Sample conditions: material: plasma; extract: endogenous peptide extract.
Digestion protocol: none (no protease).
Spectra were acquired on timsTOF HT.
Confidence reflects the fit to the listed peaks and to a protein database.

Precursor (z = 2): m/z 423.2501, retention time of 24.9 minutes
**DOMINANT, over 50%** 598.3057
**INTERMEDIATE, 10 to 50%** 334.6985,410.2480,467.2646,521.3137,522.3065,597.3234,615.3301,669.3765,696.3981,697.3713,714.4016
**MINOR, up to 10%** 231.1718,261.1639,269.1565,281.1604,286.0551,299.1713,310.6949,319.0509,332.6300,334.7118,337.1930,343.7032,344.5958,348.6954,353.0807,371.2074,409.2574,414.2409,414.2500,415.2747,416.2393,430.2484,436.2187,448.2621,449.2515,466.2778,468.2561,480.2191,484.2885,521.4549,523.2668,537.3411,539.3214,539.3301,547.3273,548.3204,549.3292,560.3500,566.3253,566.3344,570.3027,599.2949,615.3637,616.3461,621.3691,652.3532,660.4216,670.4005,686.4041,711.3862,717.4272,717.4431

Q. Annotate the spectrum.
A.
231.1718: y2
281.1604: b3-H2O
299.1713: b3
348.6954: b7-H2O²⁺
409.2574: b4-H2O
410.2480: b4-NH3
414.2409: prec-H2O²⁺
430.2484: internal IKGM
466.2778: b5-H2O
467.2646: b5-NH3
484.2885: b5
547.3273: y5
597.3234: b6-H2O
598.3057: b6-NH3
615.3301: b6
660.4216: y6
686.4041: a7
696.3981: b7-H2O
697.3713: b7-NH3
714.4016: b7
717.4272: y7

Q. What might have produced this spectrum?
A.
1. QGIKGMVL - 0.99